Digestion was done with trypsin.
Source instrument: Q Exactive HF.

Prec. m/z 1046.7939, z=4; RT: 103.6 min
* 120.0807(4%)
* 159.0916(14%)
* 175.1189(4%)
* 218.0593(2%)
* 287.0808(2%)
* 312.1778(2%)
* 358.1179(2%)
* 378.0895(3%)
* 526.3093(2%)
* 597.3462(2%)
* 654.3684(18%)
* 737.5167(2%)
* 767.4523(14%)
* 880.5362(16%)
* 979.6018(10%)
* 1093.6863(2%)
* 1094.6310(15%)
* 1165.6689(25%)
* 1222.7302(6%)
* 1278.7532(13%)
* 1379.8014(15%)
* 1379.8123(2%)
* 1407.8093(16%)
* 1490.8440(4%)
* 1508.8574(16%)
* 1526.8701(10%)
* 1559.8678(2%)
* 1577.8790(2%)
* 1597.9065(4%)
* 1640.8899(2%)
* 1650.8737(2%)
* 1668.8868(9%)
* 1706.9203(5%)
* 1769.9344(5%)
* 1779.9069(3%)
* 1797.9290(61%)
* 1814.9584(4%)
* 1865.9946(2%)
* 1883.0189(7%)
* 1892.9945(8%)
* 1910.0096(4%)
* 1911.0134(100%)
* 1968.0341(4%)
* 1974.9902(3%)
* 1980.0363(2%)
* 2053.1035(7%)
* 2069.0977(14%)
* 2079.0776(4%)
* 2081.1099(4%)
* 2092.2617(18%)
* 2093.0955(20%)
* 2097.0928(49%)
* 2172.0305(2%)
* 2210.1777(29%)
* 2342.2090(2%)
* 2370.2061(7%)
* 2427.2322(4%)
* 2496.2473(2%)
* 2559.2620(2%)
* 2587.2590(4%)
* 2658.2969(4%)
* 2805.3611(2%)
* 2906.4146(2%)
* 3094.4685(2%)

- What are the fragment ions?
  1911.0134 -> b11, 1797.9290 -> b10, 2097.0928 -> b12, 2210.1777 -> b13, 1165.6689 -> y11, 654.3684 -> y6, 1508.8574 -> b8, 1407.8093 -> b7, 880.5362 -> y8, 1379.8014 -> y13, 1094.6310 -> y10, 767.4523 -> y7, 2069.0977 -> a12, 159.0916 -> imm. W, 1278.7532 -> y12, 979.6018 -> y9, 1526.8701 -> y14, 1668.8868 -> b9, 1892.9945 -> b11-H2O, 2370.2061 -> b14, 1883.0189 -> a11, 1222.7302 -> b5, 1769.9344 -> a10, 1597.9065 -> y15, 1814.9584 -> y17, 2427.2322 -> b15, 2658.2969 -> b17, 175.1189 -> y1, 1490.8440 -> b8-H2O, 2079.0776 -> b12-H2O, 120.0807 -> imm. F, 2587.2590 -> b16, 1779.9069 -> b10-H2O, 378.0895 -> internal C[Carbamidomethyl]GC[Carbamidomethyl], 1974.9902 -> y18, 2342.2090 -> a14, 1650.8737 -> b9-H2O, 597.3462 -> y5, 1093.6863 -> b4, 2906.4146 -> b19, 1379.8123 -> a7, 526.3093 -> y4, 2559.2620 -> a16, 1640.8899 -> a9, 218.0593 -> internal C[Carbamidomethyl]G, 2805.3611 -> b18, 737.5167 -> b1, 312.1778 -> y2

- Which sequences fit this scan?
  [TMTpro]-K[TMTpro]LENEGQTC[Carbamidomethyl]ELWLC[Carbamidomethyl]GC[Carbamidomethyl]AFTLADVLLGATLHR (secure, 99%)